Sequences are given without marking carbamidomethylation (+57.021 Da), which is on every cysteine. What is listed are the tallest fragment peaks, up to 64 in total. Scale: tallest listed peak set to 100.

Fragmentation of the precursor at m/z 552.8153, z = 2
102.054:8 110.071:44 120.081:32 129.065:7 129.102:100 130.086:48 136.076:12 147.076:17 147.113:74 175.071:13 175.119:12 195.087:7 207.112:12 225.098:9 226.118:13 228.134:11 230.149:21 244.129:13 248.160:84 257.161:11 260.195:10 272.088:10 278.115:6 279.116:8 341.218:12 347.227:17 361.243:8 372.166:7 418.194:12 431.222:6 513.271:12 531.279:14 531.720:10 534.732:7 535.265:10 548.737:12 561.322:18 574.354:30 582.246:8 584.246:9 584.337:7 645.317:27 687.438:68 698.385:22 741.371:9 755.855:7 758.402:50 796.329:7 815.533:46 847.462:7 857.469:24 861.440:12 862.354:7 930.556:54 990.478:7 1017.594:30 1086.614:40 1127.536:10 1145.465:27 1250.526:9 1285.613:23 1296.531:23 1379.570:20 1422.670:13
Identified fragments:
y1 147.113
y2 248.160
y3 347.227
y5 574.354
y6 687.438
y7 815.533
y8 930.556
y9 1017.594
b2 175.071
b4 418.194
b5 531.279
b6 645.317
b7 758.402
b8 857.469
y1-H2O 129.102
y1-NH3 130.086
y2-H2O 230.149
b3-H2O 272.088
b5-H2O 513.271
b7-NH3 741.371
a2 147.076
internal-LN 228.134
internal-DK 244.129
internal-LNL 341.218
Suggested sequence: SSDKLNLVTK - 99%
Modifications: none; Theoretical neutral mass: 1103.6186 Da; Precursor error: -2.3 ppm; Precursor neutral mass: 1103.616 Da; Residues the ladder does not order: none

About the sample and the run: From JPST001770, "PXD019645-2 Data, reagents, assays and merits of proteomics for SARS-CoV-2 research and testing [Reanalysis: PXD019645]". Digestion protease: trypsin. Spectra were acquired on Orbitrap Fusion Lumos.